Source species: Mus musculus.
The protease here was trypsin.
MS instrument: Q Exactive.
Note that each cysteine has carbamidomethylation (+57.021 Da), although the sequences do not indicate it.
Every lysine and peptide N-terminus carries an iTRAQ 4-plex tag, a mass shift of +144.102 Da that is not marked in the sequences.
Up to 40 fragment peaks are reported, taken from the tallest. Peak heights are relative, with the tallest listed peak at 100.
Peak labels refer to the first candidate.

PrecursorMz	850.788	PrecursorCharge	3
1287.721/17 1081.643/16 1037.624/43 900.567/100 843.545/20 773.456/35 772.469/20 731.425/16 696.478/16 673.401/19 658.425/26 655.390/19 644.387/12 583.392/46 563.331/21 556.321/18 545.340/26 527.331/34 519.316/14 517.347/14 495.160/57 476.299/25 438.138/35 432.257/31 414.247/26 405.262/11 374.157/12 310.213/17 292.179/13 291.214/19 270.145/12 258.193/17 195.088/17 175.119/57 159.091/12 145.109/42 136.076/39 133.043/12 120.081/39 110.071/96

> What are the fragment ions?
y1 (175.119), y5 (583.392), y6 (696.478), y7 (843.545), y8 (900.567), y9 (1037.624), y9++ (519.316), y11 (1287.721), b1 (258.193), b3 (432.257), b4 (545.340), b5 (658.425), b6 (773.456), b3-H2O (414.247), b4-H2O (527.331), a4 (517.347), int HG (195.088), int LPV (310.213), imm(H) (110.071), imm(F) (120.081), imm(C(cam)) (133.043), imm(Y) (136.076), tag ion (145.109)

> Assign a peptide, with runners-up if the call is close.
LSSIIDCTGTASYHGFLPVLVR
Confidence: near certain

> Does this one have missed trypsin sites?
Zero.

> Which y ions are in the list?
y1, y5, y6, y7, y8, y9 and y11.

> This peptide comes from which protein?
E3 ubiquitin-protein ligase HUWE1 (Huwe1, Q7TMY8), residues 343 to 364.

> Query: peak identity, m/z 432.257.
The peak at m/z 432.257 belongs to b3, i.e. the first 3 residues (LSS), charge 1+.